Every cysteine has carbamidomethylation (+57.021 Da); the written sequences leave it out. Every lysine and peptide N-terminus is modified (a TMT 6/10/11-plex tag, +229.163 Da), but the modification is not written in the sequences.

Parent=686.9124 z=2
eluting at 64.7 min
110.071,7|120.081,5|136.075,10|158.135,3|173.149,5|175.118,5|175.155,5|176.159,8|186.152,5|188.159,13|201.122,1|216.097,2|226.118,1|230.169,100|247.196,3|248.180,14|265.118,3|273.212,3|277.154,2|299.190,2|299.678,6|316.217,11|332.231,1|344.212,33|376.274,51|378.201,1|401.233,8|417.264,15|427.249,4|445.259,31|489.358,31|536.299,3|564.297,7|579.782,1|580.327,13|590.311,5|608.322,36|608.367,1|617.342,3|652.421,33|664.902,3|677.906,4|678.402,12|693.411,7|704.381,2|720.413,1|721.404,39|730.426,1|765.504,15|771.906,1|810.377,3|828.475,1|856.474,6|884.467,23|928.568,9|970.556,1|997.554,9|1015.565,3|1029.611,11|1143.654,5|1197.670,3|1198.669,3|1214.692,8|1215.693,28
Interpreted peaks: 376.27 = y1 | 489.36 = y2 | 652.42 = y3 | 765.50 = y4 | 928.57 = y5 | 1029.61 = y6 | 344.21 = b1 | 445.26 = b2 | 608.32 = b3 | 721.40 = b4 | 884.47 = b5 | 997.55 = b6 | 427.25 = b2-H2O | 590.31 = b3-H2O | 704.38 = b4-NH3 | 316.22 = a1 | 417.26 = a2 | 580.33 = a3 | 693.41 = a4 | 856.47 = a5 | 677.91 = parent-H2O^2 | 678.40 = parent-NH3^2 | 265.12 = int(TY) | 277.15 = int(YL) | 378.20 = int(TYL) | 136.08 = immonium Y | 230.17 = intact tag
ID: NTYLYLK (secure, 99%)
PTMs: only the fixed ones
Chemical formula: C60[13C]8H107N11[15N]2O16
Explained intensity: 75%
Species: Mus musculus
Measured neutral mass: 1371.810 Da
Stretches of unproven order: none

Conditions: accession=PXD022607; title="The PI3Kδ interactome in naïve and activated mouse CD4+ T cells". Sample: Mus musculus. Recorded for this sample: material: CD4+ T cell blasts; extract: streptavidin affinity purification; mixed: p110δ-AviTag vs control pull-down, unstimulated vs TCR-stimulated. Proteolysis: trypsin. Data were collected with HCD fragmentation on Q Exactive Plus.